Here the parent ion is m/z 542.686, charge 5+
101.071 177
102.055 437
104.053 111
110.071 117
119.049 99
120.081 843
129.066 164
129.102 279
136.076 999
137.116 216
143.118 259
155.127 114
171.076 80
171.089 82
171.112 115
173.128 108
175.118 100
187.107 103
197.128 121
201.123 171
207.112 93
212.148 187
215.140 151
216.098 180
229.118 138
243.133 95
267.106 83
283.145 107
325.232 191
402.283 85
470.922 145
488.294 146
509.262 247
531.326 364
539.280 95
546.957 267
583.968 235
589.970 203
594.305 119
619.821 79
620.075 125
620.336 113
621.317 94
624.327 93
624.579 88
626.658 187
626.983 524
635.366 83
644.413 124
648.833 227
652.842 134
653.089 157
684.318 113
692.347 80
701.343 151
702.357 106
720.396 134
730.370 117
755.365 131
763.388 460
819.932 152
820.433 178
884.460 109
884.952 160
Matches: {"TNEKVELQELNDRFAN[+0.9840]YIEKVR": "45%", "TNEKVELQELN[+0.9840]DRFANYIEKVR": "40%"}
Too few site-determining ions to place the modification firmly.
Source protein: Desmin (DES, P17661) | Taxon: Homo sapiens | Neutral mass: 2708.394 Da
Labelled peaks for the first candidate:
101.071 177 imm Q
102.055 437 imm E
104.053 111 ?
110.071 117 ?
119.049 99 ?
120.081 843 imm F
129.066 164 ?
129.102 279 ?
136.076 999 imm Y
137.116 216 ?
143.118 259 ?
155.127 114 ?
171.076 80 ?
171.089 82 ?
171.112 115 ?
173.128 108 ?
175.118 100 y1
187.107 103 ?
197.128 121 ?
201.123 171 ?
207.112 93 ?
212.148 187 ?
215.140 151 ?
216.098 180 b2
229.118 138 ?
243.133 95 ?
267.106 83 ?
283.145 107 ?
325.232 191 ?
402.283 85 y3
470.922 145 ?
488.294 146 ?
509.262 247 y12^3
531.326 364 y4
539.280 95 prec-17^5
546.957 267 y13^3
583.968 235 ?
589.970 203 y14^3
594.305 119 ?
619.821 79 ?
620.075 125 ?
620.336 113 ?
621.317 94 ?
624.327 93 ?
624.579 88 ?
626.658 187 ?
626.983 524 ?
635.366 83 ?
644.413 124 y5
648.833 227 ?
652.842 134 ?
653.089 157 ?
684.318 113 b6-17
692.347 80 ?
701.343 151 b6
702.357 106 ?
720.396 134 ?
730.370 117 ?
755.365 131 ?
763.388 460 y12^2
819.932 152 y13^2
820.433 178 y13^2 iso1
884.460 109 y14^2
884.952 160 ?

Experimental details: Sample source (organism): Homo sapiens. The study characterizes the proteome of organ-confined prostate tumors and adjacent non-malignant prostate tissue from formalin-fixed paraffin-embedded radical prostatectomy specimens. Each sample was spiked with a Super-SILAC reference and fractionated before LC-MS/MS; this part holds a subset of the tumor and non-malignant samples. Recorded for this sample: material: prostate tissue (FFPE radical prostatectomy); extract: whole cell protein extract, SAX fractionated; method: Super-SILAC spike-in reference, Q Exactive. Proteolysis was carried out with trypsin. How were the ions fragmented? By HCD.